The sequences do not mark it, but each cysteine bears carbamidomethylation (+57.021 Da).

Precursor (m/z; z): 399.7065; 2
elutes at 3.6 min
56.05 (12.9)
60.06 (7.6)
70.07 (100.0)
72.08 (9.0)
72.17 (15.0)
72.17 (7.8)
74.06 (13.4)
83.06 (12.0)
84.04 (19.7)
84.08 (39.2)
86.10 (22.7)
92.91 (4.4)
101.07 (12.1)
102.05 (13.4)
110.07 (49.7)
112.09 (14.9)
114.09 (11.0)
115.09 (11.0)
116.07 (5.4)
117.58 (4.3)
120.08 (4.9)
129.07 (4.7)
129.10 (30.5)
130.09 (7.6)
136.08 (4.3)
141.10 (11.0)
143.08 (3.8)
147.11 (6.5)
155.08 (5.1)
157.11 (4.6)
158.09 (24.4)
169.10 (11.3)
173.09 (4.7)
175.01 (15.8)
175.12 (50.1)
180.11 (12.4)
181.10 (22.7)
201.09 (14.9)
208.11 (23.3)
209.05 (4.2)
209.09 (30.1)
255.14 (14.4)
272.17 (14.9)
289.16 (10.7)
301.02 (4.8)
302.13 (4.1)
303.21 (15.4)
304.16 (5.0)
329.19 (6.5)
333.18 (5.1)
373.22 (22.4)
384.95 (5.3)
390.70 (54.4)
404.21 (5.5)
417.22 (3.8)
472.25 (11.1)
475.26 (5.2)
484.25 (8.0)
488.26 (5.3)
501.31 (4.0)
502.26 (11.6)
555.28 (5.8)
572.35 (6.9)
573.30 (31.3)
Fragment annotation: 70.07 immonium P, 74.06 immonium T, 84.04 immonium E-18, 101.07 a1, 102.05 immonium E, 112.09 immonium R-17, 141.10 internal PA-28, 157.11 y1-18, 158.09 y1-17, 169.10 internal PA, 173.09 internal AE-28, 175.12 y1, 201.09 internal AE, 208.11 b2-18, 209.09 b2-17, 255.14 y2-17, 272.17 y2, 302.13 internal AET, 373.22 y3, 390.70 parent-18^2, 484.25 y4-18, 502.26 y4, 555.28 y5-18, 573.30 y5
Hits:
#1 QPAETPR - 99%
Modifications: none
Elemental formula: C33H55N11O12
Precursor error: -5.9 ppm
Backbone bonds with an ion: 5 of 6
Protein: TniQ domain-containing protein (NITMOv2_0117, A0A0K2G7H6)
Observed mass: 797.398 Da

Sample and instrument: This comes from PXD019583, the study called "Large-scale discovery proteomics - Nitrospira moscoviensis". Species sampled: Nitrospira moscoviensis. Recorded for this sample: run type: fraction series; strain: M-1; genome: NZ_CP011801.1; material: cells; medium: NOB mineral salts medium with nitrite; setting: membrane bioreactor, steady state; extract: soluble protein fraction, high pH reversed-phase fractionated; fraction: high pH fraction 8. For digestion, trypsin was used. Instrument = Q Exactive.